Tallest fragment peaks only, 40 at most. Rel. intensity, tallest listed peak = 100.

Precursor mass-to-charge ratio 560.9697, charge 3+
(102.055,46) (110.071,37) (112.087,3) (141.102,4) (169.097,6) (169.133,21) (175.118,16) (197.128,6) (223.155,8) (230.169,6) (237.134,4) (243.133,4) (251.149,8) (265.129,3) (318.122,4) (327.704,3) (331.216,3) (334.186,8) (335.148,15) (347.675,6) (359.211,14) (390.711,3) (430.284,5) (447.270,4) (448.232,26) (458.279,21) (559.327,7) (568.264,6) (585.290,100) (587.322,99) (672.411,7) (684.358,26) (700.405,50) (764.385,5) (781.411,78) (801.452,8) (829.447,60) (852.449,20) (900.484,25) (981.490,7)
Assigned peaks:
mz,ion
175.118,y1 +R
335.148,y2 +C[Carbamidomethyl]
448.232,y3 +I
585.290,y4 +H
684.358,y5 +V
781.411,y6 +P
852.449,y7 +A
981.490,y8 +E
359.211,b1 +[TMT6plex]-E
458.279,b2 +V
587.322,b3 +E
700.405,b4 +I
829.447,b5 +E
900.484,b6 +A
318.122,y2-NH3
568.264,y4-NH3
764.385,y6-NH3
331.216,a1
430.284,a2
559.327,a3
672.411,a4
801.452,a5
141.102,AP-CO internal
169.097,AP internal
169.133,PV-CO internal
197.128,PV internal
223.155,HI-CO internal
237.134,VH internal
243.133,EI internal
251.149,HI internal
334.186,PVH internal
447.270,PVHI internal
102.055,Imm-E
110.071,Imm-H
112.087,Imm-R-NH3
230.169,cleaved tag
Proposed peptide: [TMT6plex]-EVEIEAPVHIC[Carbamidomethyl]R
P(correct): 99%
PTMs: a TMT 6/10/11-plex tag on the N-terminus and carbamidomethylation on C11
Chemical formula: C70[13C]4H122N19[15N]O22S
Monoisotopic mass: 1679.8868 Da
Precursor error: +0.3 ppm
Share of listed intensity explained: 98%
Bonds covered: 11 of 11
From protein: Peptidase S9 prolyl oligopeptidase catalytic domain-containing protein (NEMVEDRAFT_v1g197267, A7RHN7)
Species: Nematostella vectensis
Residues the ladder does not order: none

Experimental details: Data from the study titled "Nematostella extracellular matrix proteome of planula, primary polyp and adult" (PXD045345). Sample from Nematostella vectensis. Conditions of this sample: material: decellularized mesoglea (extracellular matrix). Peptides were generated by digestion with trypsin. For these measurements the instrument was Q Exactive.